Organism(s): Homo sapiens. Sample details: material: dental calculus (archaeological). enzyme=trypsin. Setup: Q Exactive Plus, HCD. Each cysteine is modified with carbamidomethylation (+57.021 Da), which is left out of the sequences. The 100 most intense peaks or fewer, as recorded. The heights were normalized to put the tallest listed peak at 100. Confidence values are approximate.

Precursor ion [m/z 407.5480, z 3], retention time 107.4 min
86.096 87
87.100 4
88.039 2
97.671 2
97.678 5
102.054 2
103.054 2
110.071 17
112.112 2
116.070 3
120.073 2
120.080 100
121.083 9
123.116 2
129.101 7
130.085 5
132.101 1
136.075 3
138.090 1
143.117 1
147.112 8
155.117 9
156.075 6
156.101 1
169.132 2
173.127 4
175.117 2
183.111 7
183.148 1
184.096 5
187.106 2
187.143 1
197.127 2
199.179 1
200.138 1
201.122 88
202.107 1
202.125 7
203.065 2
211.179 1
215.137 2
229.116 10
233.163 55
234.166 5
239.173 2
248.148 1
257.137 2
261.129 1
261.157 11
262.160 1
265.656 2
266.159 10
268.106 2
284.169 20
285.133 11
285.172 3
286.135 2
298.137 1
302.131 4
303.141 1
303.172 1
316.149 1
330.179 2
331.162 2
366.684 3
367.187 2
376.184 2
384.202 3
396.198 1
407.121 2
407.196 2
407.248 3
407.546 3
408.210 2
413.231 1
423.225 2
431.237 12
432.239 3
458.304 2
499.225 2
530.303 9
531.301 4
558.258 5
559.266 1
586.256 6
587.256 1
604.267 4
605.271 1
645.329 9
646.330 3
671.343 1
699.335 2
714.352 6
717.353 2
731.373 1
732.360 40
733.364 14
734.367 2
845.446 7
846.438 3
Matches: {"N[Deamidated]LFLSN[Deamidated]VFHK": 0.98}
Monoisotopic mass: 1219.6237 Da | Mass error: -1.3 ppm | Matched intensity: 82% | Cleavages seen: 8 of 9 | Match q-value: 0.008 | Protein: Serpin B10 (SERPINB10, P48595) | Position in protein: 330-339 | Stretches of unproven order: N1-L2
What each peak is: 147.112 -> y1 | 284.169 -> y2 | 431.237 -> y3 | 530.303 -> y4 | 265.656 -> y4++ | 645.329 -> y5 | 732.360 -> y6 | 366.684 -> y6++ | 845.446 -> y7 | 423.225 -> y7++ | 229.116 -> b2 | 376.184 -> b3 | 129.101 -> y1-H2O | 130.085 -> y1-NH3 | 266.159 -> y2-H2O | 714.352 -> y6-H2O | 88.039 -> a1 | 201.122 -> a2 | 407.546 -> p+++ | 203.065 -> internal-SN[Deamidated] | 233.163 -> internal-LF-CO | 257.137 -> internal-FH-CO | 261.157 -> internal-LF | 285.133 -> internal-FH | 298.137 -> internal-LSN[Deamidated]-H2O | 302.131 -> internal-SN[Deamidated]V | 316.149 -> internal-LSN[Deamidated] | 384.202 -> internal-VFH | 499.225 -> internal-N[Deamidated]VFH | 86.096 -> imm(L/I) | 110.071 -> imm(H) | 120.080 -> imm(F) | 87.100 -> imm(L/I) isotope | 121.083 -> imm(F) isotope | 202.125 -> a2 isotope | 234.166 -> internal-LF-CO isotope | 262.160 -> internal-LF isotope | 285.172 -> y2 isotope | 286.135 -> internal-FH isotope | 367.187 -> y6++ isotope | 432.239 -> y3 isotope | 531.301 -> y4 isotope | 646.330 -> y5 isotope | 733.364 -> y6 isotope | 734.367 -> y6 2nd isotope